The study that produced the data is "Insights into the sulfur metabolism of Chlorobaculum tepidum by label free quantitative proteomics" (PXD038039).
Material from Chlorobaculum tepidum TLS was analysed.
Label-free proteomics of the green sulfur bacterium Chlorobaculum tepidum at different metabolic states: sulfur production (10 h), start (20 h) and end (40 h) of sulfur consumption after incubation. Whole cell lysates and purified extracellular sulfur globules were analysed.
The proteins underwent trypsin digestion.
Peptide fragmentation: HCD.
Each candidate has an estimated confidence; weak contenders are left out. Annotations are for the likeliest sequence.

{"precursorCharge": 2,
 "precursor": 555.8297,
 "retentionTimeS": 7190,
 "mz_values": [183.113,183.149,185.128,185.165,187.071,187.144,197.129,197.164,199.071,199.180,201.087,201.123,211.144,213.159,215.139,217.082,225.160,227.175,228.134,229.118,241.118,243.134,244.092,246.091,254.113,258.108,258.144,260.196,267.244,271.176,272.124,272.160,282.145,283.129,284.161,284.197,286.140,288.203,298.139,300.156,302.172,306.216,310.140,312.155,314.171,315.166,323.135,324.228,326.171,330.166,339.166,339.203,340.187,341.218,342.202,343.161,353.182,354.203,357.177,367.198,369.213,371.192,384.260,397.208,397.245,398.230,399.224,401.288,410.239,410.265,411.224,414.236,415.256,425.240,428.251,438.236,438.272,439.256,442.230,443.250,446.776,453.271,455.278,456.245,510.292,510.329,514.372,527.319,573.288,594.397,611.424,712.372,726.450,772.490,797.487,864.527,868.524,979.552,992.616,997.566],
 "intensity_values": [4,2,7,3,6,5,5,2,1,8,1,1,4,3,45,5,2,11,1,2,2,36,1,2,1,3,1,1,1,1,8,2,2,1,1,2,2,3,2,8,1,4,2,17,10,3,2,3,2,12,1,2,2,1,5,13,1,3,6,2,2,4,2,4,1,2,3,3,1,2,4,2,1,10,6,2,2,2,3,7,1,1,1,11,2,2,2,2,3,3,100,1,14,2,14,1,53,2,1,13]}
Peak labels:
- internal PL-CO, 183.149
- internal AD, 187.071
- internal LL-CO, 199.180
- internal EA, 201.087
- internal PL, 211.144
- a2, 215.139
- internal LL, 227.175
- b2, 243.134
- internal EAA-H2O, 254.113
- internal AAD, 258.108
- y2-NH3, 271.176
- internal EAA, 272.124
- y2, 288.203
- y5++, 306.216
- b3, 314.171
- internal PLL, 324.228
- internal DPL, 326.171
- b4-H2O, 367.198
- y3-NH3, 384.260
- internal ADPL, 397.208
- y3, 401.288
- internal DPLL, 439.256
- y4, 514.372
- y5-NH3, 594.397
- y5, 611.424
- y6, 726.450
- y7, 797.487
- y8, 868.524
- y9-H2O, 979.552
- y9, 997.566
Rank 1: LEAADPLLLR (prob. 99%)
Chemical formula: C50H87N13O15 | Theoretical neutral mass: 1109.6445 Da | Intensity explained: 62% | Cleavages seen: 8 of 9 | Protein's organism: Chlorobaculum tepidum | Stretches of unproven order: L9-R10